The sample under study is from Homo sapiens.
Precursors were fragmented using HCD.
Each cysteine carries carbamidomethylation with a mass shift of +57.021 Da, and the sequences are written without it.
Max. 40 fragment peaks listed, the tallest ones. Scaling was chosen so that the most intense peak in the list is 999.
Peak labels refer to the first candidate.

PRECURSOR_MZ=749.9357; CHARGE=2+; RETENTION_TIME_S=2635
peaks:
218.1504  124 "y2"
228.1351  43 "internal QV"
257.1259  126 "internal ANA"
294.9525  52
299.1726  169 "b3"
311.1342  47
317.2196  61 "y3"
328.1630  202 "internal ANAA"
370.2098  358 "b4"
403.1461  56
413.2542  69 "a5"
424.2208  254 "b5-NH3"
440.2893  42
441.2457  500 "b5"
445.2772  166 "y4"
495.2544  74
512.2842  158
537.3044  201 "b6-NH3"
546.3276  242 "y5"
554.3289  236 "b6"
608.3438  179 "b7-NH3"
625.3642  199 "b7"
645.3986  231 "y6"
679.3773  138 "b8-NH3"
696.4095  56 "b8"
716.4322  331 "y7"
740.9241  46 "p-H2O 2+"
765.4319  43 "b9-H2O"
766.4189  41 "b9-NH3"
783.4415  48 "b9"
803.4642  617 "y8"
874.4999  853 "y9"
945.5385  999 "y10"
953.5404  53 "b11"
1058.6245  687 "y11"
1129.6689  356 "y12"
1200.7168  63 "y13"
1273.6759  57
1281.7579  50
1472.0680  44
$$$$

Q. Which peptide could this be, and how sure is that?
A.
1. IANAALAASAVTQVAK, probability 0.99

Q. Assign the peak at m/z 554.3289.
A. You are looking at b6 at m/z 554.3289, which corresponds to the first 6 residues (IANAAL), charge 1+.

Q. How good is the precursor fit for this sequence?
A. From the calculated m/z, 749.9330, an error of +3.6 ppm follows.

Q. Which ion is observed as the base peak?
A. The identity of the m/z 945.5385 peak is y10: the last 10 residues (AASAVTQVAK), charge 1+.

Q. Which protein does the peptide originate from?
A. Sec1 family domain-containing protein 1 (SCFD1, Q8WVM8), residues 130 to 145.